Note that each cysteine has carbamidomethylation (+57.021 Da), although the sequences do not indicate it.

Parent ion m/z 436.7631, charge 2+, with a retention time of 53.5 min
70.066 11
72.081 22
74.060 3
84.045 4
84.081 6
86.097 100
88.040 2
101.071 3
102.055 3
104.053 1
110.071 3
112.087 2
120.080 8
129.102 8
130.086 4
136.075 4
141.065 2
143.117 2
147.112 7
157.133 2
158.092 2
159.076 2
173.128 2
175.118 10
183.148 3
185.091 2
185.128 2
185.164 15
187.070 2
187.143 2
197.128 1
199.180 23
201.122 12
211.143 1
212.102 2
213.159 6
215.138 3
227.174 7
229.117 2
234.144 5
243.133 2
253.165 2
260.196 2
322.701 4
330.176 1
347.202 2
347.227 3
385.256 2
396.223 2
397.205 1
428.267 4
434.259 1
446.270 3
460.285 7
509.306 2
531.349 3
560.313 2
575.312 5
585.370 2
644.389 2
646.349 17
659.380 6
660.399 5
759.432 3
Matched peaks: y1 +R = 175.118, y3 +TA = 347.202, y4 +I = 460.285, y5 +D = 575.312, y6 +A = 646.349, y7 +L = 759.432, b2 +LL = 227.174, y1-17 = 158.092, y3-17 = 330.176, a2 = 199.180, LA-28 internal = 157.133, AD-28 internal = 159.076, LA internal = 185.128, AD internal = 187.070, IT-28 internal = 187.143, IT-18 internal = 197.128, DI-28 internal = 201.122, IT internal = 215.138, DI internal = 229.117, Imm-T = 74.060, Imm-L/I = 86.097, Imm-D = 88.040, Imm-R-17 = 112.087
Candidates: {"LLADITAR": 0.99}
Mods: none; Calculated mass: 871.5127 Da; Intensity explained: 55%; Order taken from the database: T6-A7

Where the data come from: The sample comes from Sparus aurata. Conditions of this sample: material: skin mucus; treatment: hypoxia. Protease for the digest: trypsin. Which instrument? Q Exactive.